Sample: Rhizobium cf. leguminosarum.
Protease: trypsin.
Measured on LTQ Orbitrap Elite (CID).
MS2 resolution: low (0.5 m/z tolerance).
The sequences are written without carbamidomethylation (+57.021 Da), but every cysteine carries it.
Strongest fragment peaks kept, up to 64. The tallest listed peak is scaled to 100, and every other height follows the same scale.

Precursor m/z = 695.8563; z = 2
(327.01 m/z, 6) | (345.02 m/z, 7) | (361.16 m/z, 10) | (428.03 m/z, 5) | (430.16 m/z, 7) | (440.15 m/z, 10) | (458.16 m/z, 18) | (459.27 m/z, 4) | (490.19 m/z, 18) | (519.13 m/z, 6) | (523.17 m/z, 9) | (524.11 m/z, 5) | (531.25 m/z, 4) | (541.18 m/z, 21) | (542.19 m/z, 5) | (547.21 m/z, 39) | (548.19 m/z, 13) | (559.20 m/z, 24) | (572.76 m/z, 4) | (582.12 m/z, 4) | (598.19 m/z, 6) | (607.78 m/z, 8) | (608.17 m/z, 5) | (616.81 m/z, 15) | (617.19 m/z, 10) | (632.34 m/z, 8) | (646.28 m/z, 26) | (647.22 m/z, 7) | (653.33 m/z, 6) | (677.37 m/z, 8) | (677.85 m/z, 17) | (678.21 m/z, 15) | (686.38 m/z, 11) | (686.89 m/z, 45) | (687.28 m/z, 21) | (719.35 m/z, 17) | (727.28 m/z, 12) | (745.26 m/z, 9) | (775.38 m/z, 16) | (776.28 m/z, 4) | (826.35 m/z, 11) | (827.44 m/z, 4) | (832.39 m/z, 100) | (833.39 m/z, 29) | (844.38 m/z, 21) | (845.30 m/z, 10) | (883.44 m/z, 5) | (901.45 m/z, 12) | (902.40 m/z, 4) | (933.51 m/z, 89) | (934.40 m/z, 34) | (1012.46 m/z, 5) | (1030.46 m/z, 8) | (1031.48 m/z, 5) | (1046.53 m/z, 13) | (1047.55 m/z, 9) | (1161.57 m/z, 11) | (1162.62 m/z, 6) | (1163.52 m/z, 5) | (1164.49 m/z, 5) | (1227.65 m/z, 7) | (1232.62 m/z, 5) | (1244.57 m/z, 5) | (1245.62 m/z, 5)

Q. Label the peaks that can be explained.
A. y(3)+ +TLK = 361.16, y(4)+ +E = 490.19, y(5)+ +G = 547.21, y(6)+ +V = 646.28, y(7)+ +E = 775.38, y(8)+ +G = 832.39, y(9)+ +T = 933.51, y(10)+ +L = 1046.53, y(11)+ +D = 1161.57, y(12)+ +A = 1232.62, y(12)++ = 616.81, b(4)+ = 345.02, b(5)+ +L = 458.16, b(6)+ +T = 559.20, b(8)+ +GE = 745.26, b(9)+ +V = 844.38, b(10)+ +G = 901.45, b(11)+ +E = 1030.46, b(13)+ +TL = 1244.57, b(4)-H2O+ = 327.01, b(5)-H2O+ = 440.15, b(6)-H2O+ = 541.18, b(7)-H2O+ = 598.19, b(8)-H2O+ = 727.28, b(9)-H2O+ = 826.35, b(10)-H2O+ = 883.44, b(11)-H2O+ = 1012.46, a(5)+ = 430.16, a(6)+ = 531.25, prec-H2O++ = 686.89, b(5)+ iso1 = 459.27, y(5)+ iso1 = 548.19, y(6)+ iso1 = 647.22, y(7)+ iso1 = 776.28, b(9)-H2O+ iso1 = 827.44, y(8)+ iso1 = 833.39, b(9)+ iso1 = 845.30, b(10)+ iso1 = 902.40, y(9)+ iso1 = 934.40, b(11)+ iso1 = 1031.48, y(10)+ iso1 = 1047.55, y(11)+ iso1 = 1162.62, b(13)+ iso1 = 1245.62

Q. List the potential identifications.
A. SAADLTGEVGETLK 0.99

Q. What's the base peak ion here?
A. The peak at m/z 832.39 belongs to y(8)+, i.e. the last 8 residues (GEVGETLK), charge 1+.

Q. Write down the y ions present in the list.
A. y3, y4, y5, y6, y7, y8, y9, y10, y11 and y12.

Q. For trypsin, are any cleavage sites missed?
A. No, none.

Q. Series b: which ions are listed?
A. b4, b5, b6, b8, b9, b10, b11 and b13.